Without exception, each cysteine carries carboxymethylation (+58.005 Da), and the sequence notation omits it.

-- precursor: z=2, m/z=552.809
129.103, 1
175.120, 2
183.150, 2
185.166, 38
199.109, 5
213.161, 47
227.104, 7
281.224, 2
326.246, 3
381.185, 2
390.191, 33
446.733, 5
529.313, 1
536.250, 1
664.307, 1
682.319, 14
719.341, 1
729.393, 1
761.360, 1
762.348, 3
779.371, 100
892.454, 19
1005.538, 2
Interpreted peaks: 175.120 is y1, 682.319 is y6, 779.371 is y7, 390.191 is y7^2, 892.454 is y8, 446.733 is y8^2, 1005.538 is y9, 213.161 is b2, 326.246 is b3, 536.250 is y5-NH3, 664.307 is y6-H2O, 761.360 is y7-H2O, 762.348 is y7-NH3, 381.185 is y7-H2O^2, 185.166 is a2, 199.109 is internal PE-CO, 227.104 is internal PE
Peptide call: VLLPEYGGTR
Posterior probability: 99%
Monoisotopic mass: 1103.5975 Da
Matched intensity: 97%
Bond coverage: 5 of 9
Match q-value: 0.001

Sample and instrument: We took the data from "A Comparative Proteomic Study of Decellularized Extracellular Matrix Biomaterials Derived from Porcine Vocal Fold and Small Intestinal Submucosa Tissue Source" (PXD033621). The sample material stems from Sus scrofa. Recorded for this sample: material: vocal fold; treatment: decellularized. Protein cleavage by trypsin. Instrument for these spectra: Orbitrap Fusion.